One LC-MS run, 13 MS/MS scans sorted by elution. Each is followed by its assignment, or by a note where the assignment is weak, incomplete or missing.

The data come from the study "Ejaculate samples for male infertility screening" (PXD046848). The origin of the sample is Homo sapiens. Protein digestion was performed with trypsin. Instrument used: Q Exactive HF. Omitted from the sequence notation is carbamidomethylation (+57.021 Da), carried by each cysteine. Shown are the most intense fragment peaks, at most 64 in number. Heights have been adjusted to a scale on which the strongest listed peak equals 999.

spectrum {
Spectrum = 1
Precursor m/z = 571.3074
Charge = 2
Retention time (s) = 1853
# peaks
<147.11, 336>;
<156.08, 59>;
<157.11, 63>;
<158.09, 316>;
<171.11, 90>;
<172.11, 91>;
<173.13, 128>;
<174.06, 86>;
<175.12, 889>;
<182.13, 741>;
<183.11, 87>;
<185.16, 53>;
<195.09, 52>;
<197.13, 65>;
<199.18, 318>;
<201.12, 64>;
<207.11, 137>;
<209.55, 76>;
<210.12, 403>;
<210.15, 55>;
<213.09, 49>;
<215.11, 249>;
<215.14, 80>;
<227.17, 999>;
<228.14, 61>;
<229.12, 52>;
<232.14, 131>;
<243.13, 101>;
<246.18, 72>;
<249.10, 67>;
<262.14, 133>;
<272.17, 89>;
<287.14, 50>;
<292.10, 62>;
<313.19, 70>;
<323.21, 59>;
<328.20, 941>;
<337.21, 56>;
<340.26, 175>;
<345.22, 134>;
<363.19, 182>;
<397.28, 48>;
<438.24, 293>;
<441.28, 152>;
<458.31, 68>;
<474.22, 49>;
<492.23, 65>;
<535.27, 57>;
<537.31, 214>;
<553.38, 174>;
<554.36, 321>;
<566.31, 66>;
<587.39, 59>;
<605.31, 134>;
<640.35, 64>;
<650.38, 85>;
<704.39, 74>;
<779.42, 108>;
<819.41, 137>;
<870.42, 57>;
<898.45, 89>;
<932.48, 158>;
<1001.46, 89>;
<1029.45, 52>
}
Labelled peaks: none made
First choice: unassigned

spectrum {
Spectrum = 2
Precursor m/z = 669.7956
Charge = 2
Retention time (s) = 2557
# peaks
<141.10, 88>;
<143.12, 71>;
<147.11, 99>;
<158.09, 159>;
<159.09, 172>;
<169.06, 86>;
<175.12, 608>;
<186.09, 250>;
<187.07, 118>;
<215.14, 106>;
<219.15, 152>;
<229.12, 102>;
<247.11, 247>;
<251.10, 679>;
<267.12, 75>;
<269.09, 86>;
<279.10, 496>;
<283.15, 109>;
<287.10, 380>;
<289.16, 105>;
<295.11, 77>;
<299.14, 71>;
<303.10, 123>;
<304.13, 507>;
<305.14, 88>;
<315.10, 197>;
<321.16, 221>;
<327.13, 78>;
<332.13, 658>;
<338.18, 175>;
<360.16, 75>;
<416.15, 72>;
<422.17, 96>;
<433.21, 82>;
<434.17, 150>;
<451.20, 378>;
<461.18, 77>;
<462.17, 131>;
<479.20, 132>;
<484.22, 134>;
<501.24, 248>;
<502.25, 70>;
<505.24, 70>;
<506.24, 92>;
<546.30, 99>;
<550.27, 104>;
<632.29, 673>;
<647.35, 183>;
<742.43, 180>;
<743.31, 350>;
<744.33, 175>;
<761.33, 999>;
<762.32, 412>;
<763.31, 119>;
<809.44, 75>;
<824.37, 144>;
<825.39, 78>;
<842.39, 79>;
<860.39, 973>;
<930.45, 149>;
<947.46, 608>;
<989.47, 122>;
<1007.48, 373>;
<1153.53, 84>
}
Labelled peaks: y1 +R (175.12) | y2 +Y (338.18) | y3 +Y (501.24) | y4 +M (632.29) | y5 +E (761.33) | y6 +V (860.39) | y7 +F (1007.48) | b2 +GE(-18.01) (169.06) | b3 +Y (332.13) | b4 +F (479.20) | y1-NH3 (158.09) | y2-NH3 (321.16) | y3-NH3 (484.22) | y5-H2O (743.31) | y6-H2O (842.39) | y7-H2O (989.47) | b4-H2O (461.18) | a3 (304.13) | a4 (451.20) | int YY-CO (299.14) | int YY (327.13) | int VEM (360.16) | int E(-18.01)YF (422.17)
First choice: GE(-18.01)YFVEMYYR - 0.85; or anything else - 0.15
PTMs: dehydration on E2
Chemical formula: C64H83N13O17S
Share of listed intensity explained: 51%
Cleavages seen: 8 of 9
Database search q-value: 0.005

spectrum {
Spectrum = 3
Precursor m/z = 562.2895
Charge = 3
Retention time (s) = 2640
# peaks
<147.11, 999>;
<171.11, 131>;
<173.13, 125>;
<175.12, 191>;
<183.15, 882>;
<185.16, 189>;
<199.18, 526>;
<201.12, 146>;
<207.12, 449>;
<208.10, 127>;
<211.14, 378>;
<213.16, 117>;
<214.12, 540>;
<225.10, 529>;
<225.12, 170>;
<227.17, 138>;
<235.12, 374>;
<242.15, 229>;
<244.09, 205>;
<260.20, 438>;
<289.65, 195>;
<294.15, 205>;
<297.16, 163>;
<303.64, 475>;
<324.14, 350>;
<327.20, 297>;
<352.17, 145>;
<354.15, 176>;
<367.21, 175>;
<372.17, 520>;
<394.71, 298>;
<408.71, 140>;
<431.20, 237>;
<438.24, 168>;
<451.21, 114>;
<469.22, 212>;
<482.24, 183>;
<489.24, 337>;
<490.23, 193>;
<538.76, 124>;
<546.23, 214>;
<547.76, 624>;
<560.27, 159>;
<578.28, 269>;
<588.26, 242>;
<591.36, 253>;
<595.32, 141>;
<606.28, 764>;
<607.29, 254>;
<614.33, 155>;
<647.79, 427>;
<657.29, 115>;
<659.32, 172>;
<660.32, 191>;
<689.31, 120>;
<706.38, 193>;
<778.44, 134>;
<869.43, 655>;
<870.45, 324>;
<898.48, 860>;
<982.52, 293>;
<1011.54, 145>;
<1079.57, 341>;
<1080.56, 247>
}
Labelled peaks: y1 +K (147.11) | y2 +L (260.20) | y5 +MSL (591.36) | y6 +D (706.38) | y7 +Y (869.43) | y8 +L (982.52) | y9 +P (1079.57) | b2 +HS (225.10) | b3 +F (372.17) | b4 +P (469.22) | b5 +H (606.28) | b5++ (303.64) | b6++ +P (352.17) | b7++ +L (408.71) | b9++ +YD (547.76) | b3-H2O (354.15) | b4-H2O (451.21) | b5-H2O (588.26) | b9-H2O++ (538.76) | b11-H2O++ (647.79) | a5 (578.28) | int SL-CO (173.13) | int PL-CO (183.15) | int LL-CO (199.18) | int SL (201.12) | int PH-CO (207.12) | int PL (211.14) | int LL (227.17) | int PH (235.12) | int PLYD (489.24)
First choice: HSFPHPLYDMSLLK - 0.99
PTMs: none
Chemical formula: C79H117N19O20S
Share of listed intensity explained: 60%
Cleavages seen: 10 of 13
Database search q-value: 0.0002

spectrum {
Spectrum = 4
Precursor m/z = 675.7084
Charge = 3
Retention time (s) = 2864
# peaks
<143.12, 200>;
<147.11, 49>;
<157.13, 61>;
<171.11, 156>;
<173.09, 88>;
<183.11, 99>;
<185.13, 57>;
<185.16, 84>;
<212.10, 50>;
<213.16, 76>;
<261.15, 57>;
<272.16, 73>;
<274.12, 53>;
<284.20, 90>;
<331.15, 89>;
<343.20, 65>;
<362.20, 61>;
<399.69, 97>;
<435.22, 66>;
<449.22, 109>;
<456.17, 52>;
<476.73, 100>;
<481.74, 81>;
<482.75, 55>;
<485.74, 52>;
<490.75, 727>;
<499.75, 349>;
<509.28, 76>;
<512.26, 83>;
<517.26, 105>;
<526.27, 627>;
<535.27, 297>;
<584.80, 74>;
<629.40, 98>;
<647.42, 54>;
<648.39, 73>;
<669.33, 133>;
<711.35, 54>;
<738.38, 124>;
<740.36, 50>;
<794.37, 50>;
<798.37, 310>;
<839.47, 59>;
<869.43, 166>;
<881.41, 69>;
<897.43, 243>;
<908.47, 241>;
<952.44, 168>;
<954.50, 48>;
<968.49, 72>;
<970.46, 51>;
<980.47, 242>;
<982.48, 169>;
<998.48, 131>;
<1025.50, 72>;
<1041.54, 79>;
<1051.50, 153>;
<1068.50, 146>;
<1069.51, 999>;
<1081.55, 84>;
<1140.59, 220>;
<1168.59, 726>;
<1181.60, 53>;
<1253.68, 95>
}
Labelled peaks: none made
First choice: no peptide assigned

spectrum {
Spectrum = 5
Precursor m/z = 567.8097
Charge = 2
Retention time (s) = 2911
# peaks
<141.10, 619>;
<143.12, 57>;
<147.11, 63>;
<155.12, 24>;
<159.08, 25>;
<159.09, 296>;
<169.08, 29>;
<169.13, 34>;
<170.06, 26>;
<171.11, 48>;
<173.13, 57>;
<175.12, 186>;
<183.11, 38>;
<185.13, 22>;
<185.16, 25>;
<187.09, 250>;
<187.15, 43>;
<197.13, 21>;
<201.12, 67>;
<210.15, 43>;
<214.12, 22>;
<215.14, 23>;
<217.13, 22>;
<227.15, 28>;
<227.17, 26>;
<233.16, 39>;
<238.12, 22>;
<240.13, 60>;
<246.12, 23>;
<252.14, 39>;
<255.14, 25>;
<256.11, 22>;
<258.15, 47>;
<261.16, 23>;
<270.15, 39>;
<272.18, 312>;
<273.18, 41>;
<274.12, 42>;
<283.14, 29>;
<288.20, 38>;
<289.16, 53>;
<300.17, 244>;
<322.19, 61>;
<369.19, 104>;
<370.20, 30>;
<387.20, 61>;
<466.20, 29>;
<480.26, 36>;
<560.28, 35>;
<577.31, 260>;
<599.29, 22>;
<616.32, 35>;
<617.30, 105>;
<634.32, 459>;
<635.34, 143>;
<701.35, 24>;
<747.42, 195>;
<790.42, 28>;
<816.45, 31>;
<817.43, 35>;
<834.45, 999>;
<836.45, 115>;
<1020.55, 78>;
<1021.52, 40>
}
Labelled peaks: y1 +R (175.12) | y2 +F (322.19) | y4 +GT (480.26) | y5 +P (577.31) | y5++ (289.16) | y6 +G (634.32) | y7 +L (747.42) | y8 +S (834.45) | y9 +W (1020.55) | b2 +LW (300.17) | b3 +S (387.20) | y5-NH3 (560.28) | y6-H2O (616.32) | y6-NH3 (617.30) | y8-H2O (816.45) | y8-NH3 (817.43) | b3-H2O (369.19) | a2 (272.18) | int LG-CO (143.12) | int GT (159.08) | int LG (171.11) | int SL-CO (173.13) | int SL-H2O (183.11) | int SL (201.12) | int SLG-H2O (240.13) | int WS-CO (246.12) | int WS-H2O (256.11) | int SLG (258.15) | int WS (274.12) | imm(W) (159.09)
First choice: LWSLGPGTFR via the M+1 peak - 0.99
PTMs: none
Chemical formula: C54H80N14O13
Share of listed intensity explained: 67%
Cleavages seen: 8 of 9
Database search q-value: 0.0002

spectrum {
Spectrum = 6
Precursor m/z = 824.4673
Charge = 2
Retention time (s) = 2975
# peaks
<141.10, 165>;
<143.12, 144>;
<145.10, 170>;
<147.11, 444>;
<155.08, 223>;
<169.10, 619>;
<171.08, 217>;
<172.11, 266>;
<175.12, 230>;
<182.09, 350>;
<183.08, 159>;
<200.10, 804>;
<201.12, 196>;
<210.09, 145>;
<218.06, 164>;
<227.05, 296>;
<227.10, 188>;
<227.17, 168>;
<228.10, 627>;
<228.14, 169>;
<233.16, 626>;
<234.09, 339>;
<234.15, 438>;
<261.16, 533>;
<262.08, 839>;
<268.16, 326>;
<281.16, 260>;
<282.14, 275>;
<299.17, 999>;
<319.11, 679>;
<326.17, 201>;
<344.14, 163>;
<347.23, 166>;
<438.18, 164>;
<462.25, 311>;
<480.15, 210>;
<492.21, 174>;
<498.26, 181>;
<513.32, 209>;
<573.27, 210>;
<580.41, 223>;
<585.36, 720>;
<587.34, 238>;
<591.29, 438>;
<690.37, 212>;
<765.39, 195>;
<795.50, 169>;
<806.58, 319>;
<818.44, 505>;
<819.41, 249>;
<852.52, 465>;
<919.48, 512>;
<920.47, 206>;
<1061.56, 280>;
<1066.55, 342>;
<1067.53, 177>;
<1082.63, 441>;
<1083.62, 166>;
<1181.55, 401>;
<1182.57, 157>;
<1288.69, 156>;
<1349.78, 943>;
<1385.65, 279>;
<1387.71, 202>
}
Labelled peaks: y1 +K (147.11) | y5 (585.36) | y7 +PI (795.50) | y8 +G (852.52) | y10 +TE (1082.63) | y13 +PAV (1349.78) | b2 +QA (200.10) | b3 +V (299.17) | b2-H2O (182.09) | b2-NH3 (183.08) | b3-H2O (281.16) | b3-NH3 (282.14) | a2 (172.11) | int PEV (326.17) | int PAVTE (498.26)
First choice: QAVPAVTEGPIPEVLK - 0.90
PTMs: none
Chemical formula: C75H126N18O23
Share of listed intensity explained: 32%
Cleavages seen: 7 of 15
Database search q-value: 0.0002

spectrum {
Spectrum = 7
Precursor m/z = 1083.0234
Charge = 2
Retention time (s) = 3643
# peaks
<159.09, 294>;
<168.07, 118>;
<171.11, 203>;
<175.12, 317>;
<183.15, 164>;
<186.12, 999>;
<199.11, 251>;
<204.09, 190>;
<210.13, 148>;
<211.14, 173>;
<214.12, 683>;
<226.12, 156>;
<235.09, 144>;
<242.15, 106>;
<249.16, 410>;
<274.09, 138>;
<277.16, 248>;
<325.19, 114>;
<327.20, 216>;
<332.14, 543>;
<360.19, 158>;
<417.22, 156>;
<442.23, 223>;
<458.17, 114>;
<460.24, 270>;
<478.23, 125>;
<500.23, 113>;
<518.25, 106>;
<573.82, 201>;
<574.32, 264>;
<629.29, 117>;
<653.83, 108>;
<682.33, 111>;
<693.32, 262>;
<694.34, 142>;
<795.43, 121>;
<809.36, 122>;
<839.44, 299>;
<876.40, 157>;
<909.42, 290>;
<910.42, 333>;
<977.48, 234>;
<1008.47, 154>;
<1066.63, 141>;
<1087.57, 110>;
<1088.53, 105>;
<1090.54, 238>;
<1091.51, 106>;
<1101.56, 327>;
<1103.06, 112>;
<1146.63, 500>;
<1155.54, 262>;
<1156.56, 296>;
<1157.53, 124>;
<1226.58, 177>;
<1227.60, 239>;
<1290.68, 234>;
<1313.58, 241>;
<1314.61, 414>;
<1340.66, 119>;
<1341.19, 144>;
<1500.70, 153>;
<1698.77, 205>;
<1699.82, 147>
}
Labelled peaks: y2 +TD (235.09) | y3 +P (332.14) | y4 +K (460.24) | y9 (977.48) | y12 +SLL (1290.68) | b2 +NV (214.12) | b3 +L (327.20) | b4 +D (442.23) | a2 (186.12)
First choice: NVLDCCISLLTESSLKPTD - 0.99
PTMs: only the fixed ones
Chemical formula: C90H153N23O34S2
Share of listed intensity explained: 25%
Cleavages seen: 8 of 18
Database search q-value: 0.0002

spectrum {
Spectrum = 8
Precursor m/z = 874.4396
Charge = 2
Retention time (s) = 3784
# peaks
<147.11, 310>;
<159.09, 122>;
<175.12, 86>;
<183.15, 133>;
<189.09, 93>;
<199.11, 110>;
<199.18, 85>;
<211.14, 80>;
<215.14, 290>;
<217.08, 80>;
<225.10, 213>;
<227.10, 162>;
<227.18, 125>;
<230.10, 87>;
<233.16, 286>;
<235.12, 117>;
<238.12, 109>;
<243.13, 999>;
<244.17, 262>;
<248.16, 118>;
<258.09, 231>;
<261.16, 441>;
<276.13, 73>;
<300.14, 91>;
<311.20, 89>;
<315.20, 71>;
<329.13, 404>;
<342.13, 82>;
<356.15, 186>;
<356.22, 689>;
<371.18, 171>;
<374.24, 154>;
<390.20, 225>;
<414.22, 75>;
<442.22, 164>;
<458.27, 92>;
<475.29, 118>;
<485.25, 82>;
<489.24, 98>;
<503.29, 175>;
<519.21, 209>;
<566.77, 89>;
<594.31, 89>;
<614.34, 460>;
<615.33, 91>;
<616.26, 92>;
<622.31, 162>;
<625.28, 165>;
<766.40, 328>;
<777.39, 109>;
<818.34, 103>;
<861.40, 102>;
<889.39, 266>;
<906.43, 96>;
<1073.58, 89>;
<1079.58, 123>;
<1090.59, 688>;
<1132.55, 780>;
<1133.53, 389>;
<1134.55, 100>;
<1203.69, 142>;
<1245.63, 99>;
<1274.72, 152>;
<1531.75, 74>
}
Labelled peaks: y1 +K (147.11) | y2 +T (248.16) | y9 (1090.59) | y10 +L (1203.69) | y11 +A (1274.72) | y13++ +PC (766.40) | b2 +SE (217.08) | y5-NH3 (594.31) | y9-NH3 (1073.58) | a2 (189.09)
First choice: SEPCALPERPSLYTK - 0.70; or anything else - 0.30

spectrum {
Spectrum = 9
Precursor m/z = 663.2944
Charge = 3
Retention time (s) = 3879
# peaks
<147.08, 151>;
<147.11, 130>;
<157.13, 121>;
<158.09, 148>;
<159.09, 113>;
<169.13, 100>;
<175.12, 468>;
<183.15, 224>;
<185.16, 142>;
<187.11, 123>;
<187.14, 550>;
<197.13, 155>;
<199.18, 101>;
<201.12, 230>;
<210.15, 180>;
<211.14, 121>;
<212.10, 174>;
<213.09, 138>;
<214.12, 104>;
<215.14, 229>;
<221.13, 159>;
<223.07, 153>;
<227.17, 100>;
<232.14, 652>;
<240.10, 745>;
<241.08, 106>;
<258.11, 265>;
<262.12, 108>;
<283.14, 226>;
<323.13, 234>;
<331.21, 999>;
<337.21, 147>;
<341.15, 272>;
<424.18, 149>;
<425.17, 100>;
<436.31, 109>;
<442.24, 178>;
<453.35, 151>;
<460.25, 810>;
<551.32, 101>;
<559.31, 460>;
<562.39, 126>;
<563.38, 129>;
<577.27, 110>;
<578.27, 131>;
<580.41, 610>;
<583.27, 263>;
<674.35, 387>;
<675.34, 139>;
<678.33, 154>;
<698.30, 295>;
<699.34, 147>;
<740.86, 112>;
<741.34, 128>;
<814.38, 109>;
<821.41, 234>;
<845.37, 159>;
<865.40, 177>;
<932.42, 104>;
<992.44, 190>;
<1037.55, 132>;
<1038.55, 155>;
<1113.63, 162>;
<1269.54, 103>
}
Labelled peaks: y1 +R (175.12) | y2 +G (232.14) | y3 +V (331.21) | y4 +E (460.25) | y5 +V (559.31) | y6 +D(+23.96) (698.30) | y7 +F (845.37) | y8 +F (992.44) | y9++ +Y (578.27) | y10 +N (1269.54) | b2 +EQ (258.11) | y1-NH3 (158.09) | y4-H2O (442.24) | b2-H2O (240.10) | b2-NH3 (241.08) | b3-H2O (341.15) | int VN (214.12) | int FGG (262.12)
First choice: EQTFGGVNYFFDVEVGR with an aluminium ion in place of three protons (+23.958 Da) (unlocalised) - 0.90

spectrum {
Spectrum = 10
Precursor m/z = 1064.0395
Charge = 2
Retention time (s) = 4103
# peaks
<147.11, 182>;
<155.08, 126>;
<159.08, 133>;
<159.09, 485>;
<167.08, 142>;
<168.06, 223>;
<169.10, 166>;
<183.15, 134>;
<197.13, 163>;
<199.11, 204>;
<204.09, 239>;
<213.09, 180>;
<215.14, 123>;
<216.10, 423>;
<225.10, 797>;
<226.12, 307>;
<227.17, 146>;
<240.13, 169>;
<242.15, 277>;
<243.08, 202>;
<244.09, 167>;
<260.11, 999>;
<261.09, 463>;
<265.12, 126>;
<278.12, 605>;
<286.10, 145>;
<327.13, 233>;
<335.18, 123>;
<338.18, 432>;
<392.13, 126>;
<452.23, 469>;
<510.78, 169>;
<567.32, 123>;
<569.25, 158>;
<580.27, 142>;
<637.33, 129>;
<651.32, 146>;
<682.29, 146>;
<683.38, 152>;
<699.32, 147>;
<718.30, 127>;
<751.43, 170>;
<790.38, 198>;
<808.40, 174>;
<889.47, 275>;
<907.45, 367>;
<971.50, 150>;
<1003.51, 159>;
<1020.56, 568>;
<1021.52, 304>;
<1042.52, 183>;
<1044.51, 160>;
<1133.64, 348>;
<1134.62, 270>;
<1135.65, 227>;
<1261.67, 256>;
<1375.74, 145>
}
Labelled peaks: y2 +QM (278.12) | b2 +SH (225.10) | b3 +I (338.18) | b4 +N (452.23) | b8 (808.40) | b9 +V (907.45) | b10 +L (1020.56) | b10++ (510.78) | b11 +L (1133.64) | b11++ (567.32) | b12 +Q (1261.67) | y2-H2O (260.11) | y2-NH3 (261.09) | y3-NH3 (392.13) | b8-H2O (790.38) | b9-H2O (889.47) | b10-NH3 (1003.51)
First choice: SHINPTGTVLLQLENTMQM - 0.99
PTMs: none
Chemical formula: C90H151N25O30S2
Share of listed intensity explained: 46%
Cleavages seen: 9 of 18
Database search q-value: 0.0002

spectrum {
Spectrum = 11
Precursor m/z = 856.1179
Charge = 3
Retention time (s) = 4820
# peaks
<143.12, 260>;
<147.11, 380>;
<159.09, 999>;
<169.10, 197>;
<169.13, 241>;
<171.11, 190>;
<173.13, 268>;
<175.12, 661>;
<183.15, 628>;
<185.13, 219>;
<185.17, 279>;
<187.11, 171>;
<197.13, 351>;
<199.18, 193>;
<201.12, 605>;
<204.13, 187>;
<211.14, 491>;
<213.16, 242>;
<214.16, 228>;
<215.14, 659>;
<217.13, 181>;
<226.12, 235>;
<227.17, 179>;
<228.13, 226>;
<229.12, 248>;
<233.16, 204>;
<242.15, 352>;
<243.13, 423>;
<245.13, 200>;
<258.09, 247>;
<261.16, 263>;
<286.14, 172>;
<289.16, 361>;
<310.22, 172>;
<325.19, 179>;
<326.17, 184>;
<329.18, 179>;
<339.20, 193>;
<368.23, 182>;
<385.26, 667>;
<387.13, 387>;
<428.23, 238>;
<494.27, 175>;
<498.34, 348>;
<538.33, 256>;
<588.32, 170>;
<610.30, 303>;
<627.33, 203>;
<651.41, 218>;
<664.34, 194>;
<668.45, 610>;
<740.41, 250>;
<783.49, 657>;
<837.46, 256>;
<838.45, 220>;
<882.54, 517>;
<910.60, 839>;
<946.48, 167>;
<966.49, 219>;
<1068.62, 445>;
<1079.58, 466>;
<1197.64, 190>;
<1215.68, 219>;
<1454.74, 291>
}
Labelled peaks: y1 +R (175.12) | y3 +PL (385.26) | y4 +L (498.34) | y6 +GL (668.45) | y7 +D (783.49) | y8 +V (882.54) | y9 +W (1068.62) | y10 +E (1197.64) | y12 +PC (1454.74) | b2 +QL (242.15) | b3 +W (428.23) | b5 +QA (627.33) | b6 +L (740.41) | y3-NH3 (368.23) | y6-NH3 (651.41) | b5-NH3 (610.30) | a2 (214.16) | int DGL (286.14) | imm(W) (159.09)
First choice: QLWQALLEQPCEWVDGLLPLR via the M+2 peak - 0.95
PTMs: only the fixed ones
Chemical formula: C118H182N30O32S
Share of listed intensity explained: 37%
Cleavages seen: 13 of 20
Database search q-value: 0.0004

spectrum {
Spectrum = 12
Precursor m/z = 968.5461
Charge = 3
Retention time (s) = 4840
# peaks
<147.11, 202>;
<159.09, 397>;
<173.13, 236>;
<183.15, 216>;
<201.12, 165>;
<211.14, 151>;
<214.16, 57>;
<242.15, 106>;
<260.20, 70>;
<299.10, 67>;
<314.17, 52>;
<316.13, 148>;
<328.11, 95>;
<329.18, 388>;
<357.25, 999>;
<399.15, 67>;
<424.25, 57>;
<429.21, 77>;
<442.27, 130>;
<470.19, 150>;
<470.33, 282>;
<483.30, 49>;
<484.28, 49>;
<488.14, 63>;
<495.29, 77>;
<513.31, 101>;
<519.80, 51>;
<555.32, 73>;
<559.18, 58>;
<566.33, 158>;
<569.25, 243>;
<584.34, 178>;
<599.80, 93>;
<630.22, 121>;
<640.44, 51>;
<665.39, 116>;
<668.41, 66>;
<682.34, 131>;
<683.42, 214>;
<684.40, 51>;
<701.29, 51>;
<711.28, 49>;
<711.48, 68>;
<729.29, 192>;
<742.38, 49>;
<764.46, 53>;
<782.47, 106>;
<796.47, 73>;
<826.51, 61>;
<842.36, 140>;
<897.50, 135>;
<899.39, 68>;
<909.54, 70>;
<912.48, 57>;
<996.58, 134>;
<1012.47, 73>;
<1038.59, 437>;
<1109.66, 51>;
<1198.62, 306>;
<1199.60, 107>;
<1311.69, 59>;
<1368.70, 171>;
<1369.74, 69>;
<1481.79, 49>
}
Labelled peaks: y1 +K (147.11) | b2 +TV (201.12) | b4 +GA (329.18) | b6 +AL (513.31) | b12 (1198.62) | b18++ (897.50) | b6-H2O (495.29) | b26-NH3++ (1369.74) | a2 (173.13)
First choice: TVGAALDILCPSGPIKSLYPLTFIQVK via the M+2 peak - 0.30; or anything else - 0.70

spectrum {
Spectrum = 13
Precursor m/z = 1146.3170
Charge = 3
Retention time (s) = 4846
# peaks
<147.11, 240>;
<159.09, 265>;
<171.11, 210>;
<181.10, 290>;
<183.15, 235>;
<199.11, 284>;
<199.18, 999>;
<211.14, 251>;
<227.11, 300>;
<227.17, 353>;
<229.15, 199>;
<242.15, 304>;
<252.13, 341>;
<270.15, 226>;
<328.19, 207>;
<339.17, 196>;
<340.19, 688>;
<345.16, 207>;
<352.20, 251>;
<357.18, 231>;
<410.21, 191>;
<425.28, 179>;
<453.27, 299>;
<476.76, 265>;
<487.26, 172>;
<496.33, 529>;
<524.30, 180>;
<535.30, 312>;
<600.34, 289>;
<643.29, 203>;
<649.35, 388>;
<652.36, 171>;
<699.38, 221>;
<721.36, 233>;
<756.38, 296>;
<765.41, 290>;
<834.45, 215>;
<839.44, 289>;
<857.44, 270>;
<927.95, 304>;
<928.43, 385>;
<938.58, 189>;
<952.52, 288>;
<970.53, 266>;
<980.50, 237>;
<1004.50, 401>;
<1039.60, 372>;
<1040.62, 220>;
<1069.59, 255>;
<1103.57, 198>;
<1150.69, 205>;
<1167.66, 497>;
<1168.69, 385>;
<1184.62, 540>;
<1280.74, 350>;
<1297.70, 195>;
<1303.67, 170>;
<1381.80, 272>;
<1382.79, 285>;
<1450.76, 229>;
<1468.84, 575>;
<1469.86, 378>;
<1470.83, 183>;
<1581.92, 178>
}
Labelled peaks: y1 +K (147.11) | y4 +HLV (496.33) | y8 (938.58) | y9 +T (1039.60) | y10 +Q (1167.66) | y11 +L (1280.74) | y12 +T (1381.80) | y13 +S (1468.84) | y14 +L (1581.92) | b2 +II (227.17) | b4 +PT (425.28) | y2-NH3 (229.15) | a2 (199.18) | int PTA-H2O (252.13) | int PTA (270.15) | int LVD (328.19) | int CAL (345.16) | int PTAS (357.18)
First choice: IIPTASASQLTLVDLVCALSTLQTDTLLHLVK via the M+2 peak - 0.90
PTMs: only the fixed ones
Chemical formula: C153H264N38O48S
Share of listed intensity explained: 33%
Cleavages seen: 11 of 31
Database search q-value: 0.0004